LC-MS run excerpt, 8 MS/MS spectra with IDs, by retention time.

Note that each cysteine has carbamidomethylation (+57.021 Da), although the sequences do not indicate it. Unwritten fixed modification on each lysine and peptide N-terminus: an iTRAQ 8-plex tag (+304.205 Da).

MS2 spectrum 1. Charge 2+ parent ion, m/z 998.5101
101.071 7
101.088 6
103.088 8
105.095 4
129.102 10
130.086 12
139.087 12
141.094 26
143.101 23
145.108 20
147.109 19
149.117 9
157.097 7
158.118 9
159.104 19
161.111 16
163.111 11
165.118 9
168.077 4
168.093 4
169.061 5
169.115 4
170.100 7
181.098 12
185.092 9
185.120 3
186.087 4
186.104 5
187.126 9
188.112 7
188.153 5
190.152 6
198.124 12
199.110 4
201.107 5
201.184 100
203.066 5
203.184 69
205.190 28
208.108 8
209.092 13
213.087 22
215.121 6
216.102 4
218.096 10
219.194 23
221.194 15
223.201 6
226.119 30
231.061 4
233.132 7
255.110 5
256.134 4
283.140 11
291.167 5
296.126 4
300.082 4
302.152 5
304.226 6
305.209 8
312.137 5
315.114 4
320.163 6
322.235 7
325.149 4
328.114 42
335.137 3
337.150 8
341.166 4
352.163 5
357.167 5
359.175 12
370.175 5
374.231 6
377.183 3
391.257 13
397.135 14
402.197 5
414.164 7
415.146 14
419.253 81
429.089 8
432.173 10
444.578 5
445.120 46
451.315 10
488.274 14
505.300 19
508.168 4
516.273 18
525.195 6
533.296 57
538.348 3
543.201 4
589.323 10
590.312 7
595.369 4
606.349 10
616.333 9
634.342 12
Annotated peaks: {"imm(Q)": 101.07, "cleaved tag": 305.21, "a1": 391.26, "b1": 419.25, "y1": 451.32, "a2": 505.30, "b2-NH3": 516.27, "b2": 533.30, "y2": 538.35, "y3": 595.37, "a3": 606.35, "b3-H2O": 616.33, "b3": 634.34}
Interpretation: NNTPDDSQPQGSK
Conf.: 98%
Chemical formula: C68[13C]14H134N24[15N]2O31 | Theoretical neutral mass: 1995.0119 Da | Bond coverage: 6 of 12 | From protein: GPRIN family member 3 (Gprin3, A0ABK0LZG4)

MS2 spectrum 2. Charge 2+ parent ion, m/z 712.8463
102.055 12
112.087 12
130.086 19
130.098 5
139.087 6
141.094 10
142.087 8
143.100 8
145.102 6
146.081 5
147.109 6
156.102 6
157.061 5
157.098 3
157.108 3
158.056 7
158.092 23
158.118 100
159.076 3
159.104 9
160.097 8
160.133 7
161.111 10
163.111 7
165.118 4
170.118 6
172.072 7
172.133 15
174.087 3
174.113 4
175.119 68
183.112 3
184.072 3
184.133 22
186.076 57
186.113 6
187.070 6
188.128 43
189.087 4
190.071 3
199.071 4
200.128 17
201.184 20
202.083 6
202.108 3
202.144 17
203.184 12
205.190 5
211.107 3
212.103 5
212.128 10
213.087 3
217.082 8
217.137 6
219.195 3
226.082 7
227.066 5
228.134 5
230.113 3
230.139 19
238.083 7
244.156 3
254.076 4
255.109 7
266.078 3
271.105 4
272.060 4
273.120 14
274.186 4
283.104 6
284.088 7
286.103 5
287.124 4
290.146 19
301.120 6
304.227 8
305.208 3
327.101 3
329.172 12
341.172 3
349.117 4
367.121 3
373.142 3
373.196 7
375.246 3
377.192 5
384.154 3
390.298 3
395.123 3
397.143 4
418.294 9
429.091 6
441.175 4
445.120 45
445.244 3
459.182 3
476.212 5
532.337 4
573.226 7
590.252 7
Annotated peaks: {"imm(E)": 102.06, "imm(R-NH3)": 112.09, "y1-H2O": 157.11, "y1-NH3": 158.09, "y1": 175.12, "y2-NH3": 273.12, "y2": 290.15, "cleaved tag": 305.21, "a1": 390.30, "b1": 418.29, "y4-NH3": 459.18, "y4": 476.21, "b2": 532.34, "y5-NH3": 573.23, "y5": 590.25}
Interpretation: LNSSENGEDR
Conf.: 99%
Chemical formula: C49[13C]7H93N18[15N]O24 | Theoretical neutral mass: 1423.6846 Da | Bond coverage: 6 of 9

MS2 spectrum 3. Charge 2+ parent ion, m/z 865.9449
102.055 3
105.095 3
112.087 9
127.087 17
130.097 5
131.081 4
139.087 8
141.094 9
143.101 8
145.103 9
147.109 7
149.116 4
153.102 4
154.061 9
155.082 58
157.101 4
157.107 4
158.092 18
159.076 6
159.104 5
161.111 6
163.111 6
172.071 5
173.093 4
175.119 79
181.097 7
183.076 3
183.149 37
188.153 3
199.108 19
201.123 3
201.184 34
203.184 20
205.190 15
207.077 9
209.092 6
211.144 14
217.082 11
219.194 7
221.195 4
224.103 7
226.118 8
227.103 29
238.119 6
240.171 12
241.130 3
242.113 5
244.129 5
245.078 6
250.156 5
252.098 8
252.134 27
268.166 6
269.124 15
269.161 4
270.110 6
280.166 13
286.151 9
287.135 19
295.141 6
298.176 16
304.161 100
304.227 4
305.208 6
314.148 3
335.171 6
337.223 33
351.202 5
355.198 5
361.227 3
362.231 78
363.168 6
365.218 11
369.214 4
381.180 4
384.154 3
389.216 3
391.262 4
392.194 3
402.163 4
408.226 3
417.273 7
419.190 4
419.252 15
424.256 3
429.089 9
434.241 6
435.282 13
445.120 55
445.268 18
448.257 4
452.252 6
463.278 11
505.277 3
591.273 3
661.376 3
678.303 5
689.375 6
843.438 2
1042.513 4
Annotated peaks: {"imm(E)": 102.06, "imm(R-NH3)": 112.09, "y1-H2O": 157.11, "y1-NH3": 158.09, "y1": 175.12, "int(PGP)": 252.13, "int(GPL)": 268.17, "int(PLS-H2O)": 280.17, "y2-H2O": 286.15, "y2-NH3": 287.14, "int(PLS)": 298.18, "y2": 304.16, "cleaved tag": 305.21, "int(GPLS)": 355.20, "b1": 362.23, "int(PGPL)": 365.22, "int(PLSA)": 369.21, "int(PEPG)": 381.18, "y3-NH3": 402.16, "y3": 419.19, "a2": 435.28, "b2-H2O": 445.27, "int(PGPLS)": 452.25, "b2": 463.28, "y5": 591.27, "a4": 661.38, "y6": 678.30, "b4": 689.38, "b6": 843.44, "y10": 1042.51}
Interpretation: GTPEPGPLSATDER
Conf.: 99%
Chemical formula: C66[13C]7H119N20[15N]O27 | Theoretical neutral mass: 1729.8789 Da | Bond coverage: 9 of 13 | From protein: Aspartyl aminopeptidase (Dnpep, A6JW17)

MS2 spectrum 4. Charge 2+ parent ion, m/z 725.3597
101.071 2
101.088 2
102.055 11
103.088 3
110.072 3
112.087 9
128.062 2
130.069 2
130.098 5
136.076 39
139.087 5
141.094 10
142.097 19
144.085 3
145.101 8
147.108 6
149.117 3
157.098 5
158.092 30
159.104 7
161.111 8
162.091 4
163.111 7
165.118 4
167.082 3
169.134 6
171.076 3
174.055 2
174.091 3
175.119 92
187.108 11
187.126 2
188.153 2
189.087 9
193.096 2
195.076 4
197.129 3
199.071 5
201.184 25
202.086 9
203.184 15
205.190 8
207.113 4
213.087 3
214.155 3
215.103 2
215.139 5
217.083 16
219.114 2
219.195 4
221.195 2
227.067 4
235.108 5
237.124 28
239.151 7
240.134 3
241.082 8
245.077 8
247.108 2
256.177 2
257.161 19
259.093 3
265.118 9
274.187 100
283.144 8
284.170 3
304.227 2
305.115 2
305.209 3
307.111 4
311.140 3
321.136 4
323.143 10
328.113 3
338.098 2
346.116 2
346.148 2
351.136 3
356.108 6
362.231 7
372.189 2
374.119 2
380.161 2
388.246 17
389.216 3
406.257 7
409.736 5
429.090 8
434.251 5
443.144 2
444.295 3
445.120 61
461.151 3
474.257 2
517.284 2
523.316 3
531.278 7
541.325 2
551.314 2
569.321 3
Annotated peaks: {"imm(E)": 102.06, "imm(R-NH3)": 112.09, "imm(Y)": 136.08, "y1-NH3": 158.09, "y1": 175.12, "y2-H2O": 256.18, "y2-NH3": 257.16, "y2": 274.19, "cleaved tag": 305.21, "int(EED-H2O)": 356.11, "y3-NH3": 372.19, "int(EED)": 374.12, "y3": 389.22, "b1": 406.26, "int(SEED)": 461.15, "a2": 541.33, "b2-H2O": 551.31, "b2": 569.32}
Interpretation: TYFSEEDVR
Conf.: 99%
Chemical formula: C57[13C]7H96N15[15N]O22 | Theoretical neutral mass: 1448.7090 Da | Bond coverage: 5 of 8 | From protein: NLR family member X1 (Nlrx1, Q5FVQ8)

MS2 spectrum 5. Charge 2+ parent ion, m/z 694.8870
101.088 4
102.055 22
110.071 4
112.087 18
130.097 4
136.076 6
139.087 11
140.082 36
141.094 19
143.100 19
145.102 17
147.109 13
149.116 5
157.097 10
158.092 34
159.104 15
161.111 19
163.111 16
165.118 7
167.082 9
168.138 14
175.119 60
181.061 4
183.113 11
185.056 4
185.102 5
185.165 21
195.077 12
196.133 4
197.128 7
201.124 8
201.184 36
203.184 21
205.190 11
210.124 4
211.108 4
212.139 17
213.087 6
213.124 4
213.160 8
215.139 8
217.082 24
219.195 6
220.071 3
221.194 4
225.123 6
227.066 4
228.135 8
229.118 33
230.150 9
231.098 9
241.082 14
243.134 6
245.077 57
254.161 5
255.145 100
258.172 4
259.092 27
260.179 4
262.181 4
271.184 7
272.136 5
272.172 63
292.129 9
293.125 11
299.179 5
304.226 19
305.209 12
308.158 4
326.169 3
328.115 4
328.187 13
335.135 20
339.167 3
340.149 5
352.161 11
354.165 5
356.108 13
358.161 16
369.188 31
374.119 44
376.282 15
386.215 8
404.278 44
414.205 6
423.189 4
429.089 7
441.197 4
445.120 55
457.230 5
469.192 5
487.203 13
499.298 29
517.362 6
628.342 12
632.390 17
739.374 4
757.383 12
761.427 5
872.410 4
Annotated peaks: {"imm(E)": 102.06, "imm(R-NH3)": 112.09, "y1-NH3": 158.09, "y1": 175.12, "y2-H2O": 254.16, "y2-NH3": 255.15, "y2": 272.17, "cleaved tag": 305.21, "int(IDE-H2O)": 340.15, "int(DEE-H2O)": 356.11, "int(IDE)": 358.16, "y3-NH3": 369.19, "int(DEE)": 374.12, "a1": 376.28, "y3": 386.22, "b1": 404.28, "int(IDEE)": 487.20, "y4": 499.30, "b2": 517.36, "y5": 628.34, "b3": 632.39, "y6-H2O": 739.37, "y6": 757.38, "b4": 761.43, "y7": 872.41}
Interpretation: VIDEELNPR
Conf.: 99%
Chemical formula: C53[13C]7H101N16[15N]O20 | Theoretical neutral mass: 1387.7614 Da | Bond coverage: 8 of 8 | From protein: Extended synaptotagmin-1 (Esyt1, A6KSE8)

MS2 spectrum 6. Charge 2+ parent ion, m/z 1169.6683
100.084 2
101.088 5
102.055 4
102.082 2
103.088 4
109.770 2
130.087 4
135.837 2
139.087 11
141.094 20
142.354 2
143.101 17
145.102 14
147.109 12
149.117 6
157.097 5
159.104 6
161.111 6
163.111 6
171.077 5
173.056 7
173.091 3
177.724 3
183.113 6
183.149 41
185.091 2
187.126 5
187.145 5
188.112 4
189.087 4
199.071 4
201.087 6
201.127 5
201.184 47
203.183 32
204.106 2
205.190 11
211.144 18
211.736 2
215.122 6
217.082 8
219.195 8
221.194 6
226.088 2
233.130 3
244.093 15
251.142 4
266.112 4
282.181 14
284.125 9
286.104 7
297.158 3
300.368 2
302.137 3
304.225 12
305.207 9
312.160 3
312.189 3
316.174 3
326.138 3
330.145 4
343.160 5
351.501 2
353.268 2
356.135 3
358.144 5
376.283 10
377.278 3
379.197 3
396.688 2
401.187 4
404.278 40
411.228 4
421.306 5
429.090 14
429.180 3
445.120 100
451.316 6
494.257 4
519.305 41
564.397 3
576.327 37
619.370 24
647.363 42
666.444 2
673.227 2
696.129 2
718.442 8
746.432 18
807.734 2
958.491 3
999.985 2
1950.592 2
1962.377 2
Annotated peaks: {"imm(E)": 102.06, "int(DGA)": 244.09, "int(PIA)": 282.18, "int(AET-H2O)": 284.13, "int(AET)": 302.14, "cleaved tag": 305.21, "int(TPI)": 312.19, "int(DGAV)": 343.16, "a1": 376.28, "b1": 404.28, "int(PIAE)": 411.23, "y1": 451.32, "b2": 519.31, "y2": 564.40, "b3": 576.33, "a4": 619.37, "b4": 647.36, "a5": 718.44, "b5": 746.43}
Interpretation: VDGAVISESTPIAETIK
Conf.: 90%
Chemical formula: C89[13C]14H176N24[15N]2O34 | Theoretical neutral mass: 2337.3253 Da | Bond coverage: 7 of 16 | From protein: Lamina-associated polypeptide 2, isoform beta (Tmpo, Q62733)

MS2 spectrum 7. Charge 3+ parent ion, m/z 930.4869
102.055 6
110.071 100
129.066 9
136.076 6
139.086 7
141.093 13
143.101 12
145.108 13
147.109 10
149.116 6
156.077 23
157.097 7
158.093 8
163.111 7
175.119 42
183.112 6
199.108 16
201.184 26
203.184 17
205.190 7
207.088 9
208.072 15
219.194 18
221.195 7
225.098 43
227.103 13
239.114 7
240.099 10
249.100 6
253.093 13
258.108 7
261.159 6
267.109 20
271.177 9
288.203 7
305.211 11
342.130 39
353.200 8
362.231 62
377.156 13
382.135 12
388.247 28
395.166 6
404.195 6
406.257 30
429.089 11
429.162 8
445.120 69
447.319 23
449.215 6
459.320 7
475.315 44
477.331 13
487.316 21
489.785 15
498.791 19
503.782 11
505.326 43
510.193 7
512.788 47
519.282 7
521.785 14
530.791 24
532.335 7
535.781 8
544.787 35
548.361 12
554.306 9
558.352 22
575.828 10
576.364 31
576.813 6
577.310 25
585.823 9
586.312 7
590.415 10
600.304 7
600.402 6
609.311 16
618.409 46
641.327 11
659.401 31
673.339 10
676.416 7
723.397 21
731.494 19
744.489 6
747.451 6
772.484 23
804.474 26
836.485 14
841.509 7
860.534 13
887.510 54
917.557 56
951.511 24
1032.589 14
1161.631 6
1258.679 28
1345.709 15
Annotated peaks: {"imm(E)": 102.06, "imm(H)": 110.07, "y1-NH3": 158.09, "y1": 175.12, "y2-NH3": 271.18, "y2": 288.20, "cleaved tag": 305.21, "int(PED)": 342.13, "b1": 362.23, "int(HEQ-H2O)": 377.16, "int(DHE)": 382.14, "int(HEQ)": 395.17, "int(GAQF)": 404.20, "int(SPED)": 429.16, "a2": 447.32, "b2": 475.32, "int(DHEQ)": 510.19, "b7-H2O^2+": 535.78, "b7^2+": 544.79, "y4": 548.36, "b3-H2O": 558.35, "b3": 576.36, "b8-H2O^2+": 600.30, "b8^2+": 609.31, "b4-CH4SO": 659.40, "b9^2+": 673.34, "y5": 676.42, "b4": 723.40, "y6": 747.45, "b5-CH4SO": 772.48, "y7": 804.47, "b5": 836.49, "b6-CH4SO": 887.51, "y8": 917.56, "b6": 951.51, "y9": 1032.59, "y10": 1161.63, "y11": 1258.68}
Interpretation: GLTM[Oxidation]LDHEQVSPEDLGAQFLIR
Conf.: 99%
Chemical formula: C115[13C]7H197N32[15N]O39S | Theoretical neutral mass: 2788.4372 Da | Bond coverage: 19 of 21

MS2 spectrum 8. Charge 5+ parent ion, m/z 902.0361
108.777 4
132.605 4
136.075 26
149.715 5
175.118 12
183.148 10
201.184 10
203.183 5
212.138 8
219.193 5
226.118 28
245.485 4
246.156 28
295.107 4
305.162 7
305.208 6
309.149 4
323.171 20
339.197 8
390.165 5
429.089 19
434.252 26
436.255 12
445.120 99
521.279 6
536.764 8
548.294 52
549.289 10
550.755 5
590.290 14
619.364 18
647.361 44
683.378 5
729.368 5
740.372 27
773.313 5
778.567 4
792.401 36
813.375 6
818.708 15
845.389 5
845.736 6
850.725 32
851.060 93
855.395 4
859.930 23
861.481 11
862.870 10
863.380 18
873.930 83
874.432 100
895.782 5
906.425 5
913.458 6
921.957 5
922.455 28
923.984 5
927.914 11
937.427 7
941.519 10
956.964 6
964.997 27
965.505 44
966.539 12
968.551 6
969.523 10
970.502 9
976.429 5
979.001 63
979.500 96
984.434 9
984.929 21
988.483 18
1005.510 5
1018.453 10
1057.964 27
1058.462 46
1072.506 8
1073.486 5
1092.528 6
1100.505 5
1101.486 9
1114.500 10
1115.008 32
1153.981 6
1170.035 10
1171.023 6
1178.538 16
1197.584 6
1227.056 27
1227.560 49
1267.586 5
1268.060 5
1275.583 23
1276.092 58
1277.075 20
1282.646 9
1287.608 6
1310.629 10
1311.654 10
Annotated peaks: {"imm(Y)": 136.08, "y1": 175.12, "y2": 246.16, "cleaved tag": 305.21, "int(PPQ)": 323.17, "int(PQI)": 339.20, "b1": 434.25, "int(LPPQ)": 436.26, "b2": 548.29, "b2 iso1": 549.29, "a3": 619.36, "b3": 647.36, "y6": 740.37, "b12^2+": 792.40, "y21^3+": 850.73, "y21^3+ iso1": 851.06, "y7": 855.40, "y14^2+": 862.87, "y14^2+ iso1": 863.38, "b13^2+": 873.93, "b13^2+ iso1": 874.43, "b14-H2O^2+": 913.46, "b14^2+": 922.46, "b15^2+": 979.00, "b15^2+ iso1": 979.50, "y16^2+": 984.43, "b6": 988.48, "y8": 1018.45, "y17^2+": 1057.96, "y17^2+ iso1": 1058.46, "y28^3+": 1092.53, "y18^2+": 1114.50, "y19-NH3^2+": 1170.04, "y19^2+": 1178.54, "y20^2+": 1227.06, "y20^2+ iso1": 1227.56, "y21^2+": 1275.58, "y21^2+ iso1": 1276.09, "b9-NH3": 1311.65}
Interpretation: ENVPEDSRPPTGYPLPPQIFNESQYRGDYDAFFEAR
Conf.: 99%
Chemical formula: C196[13C]7H293N52[15N]O64 | Theoretical neutral mass: 4505.1507 Da | Bond coverage: 20 of 35

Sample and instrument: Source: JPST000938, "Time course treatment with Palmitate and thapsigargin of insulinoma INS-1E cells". The sample under study is from Rattus rattus. Experimental condition: material: INS-1E insulinoma cells; strain: INS-1E. Enzyme: trypsin. The instrument in this experiment was LTQ Orbitrap Velos; ions were fragmented by HCD.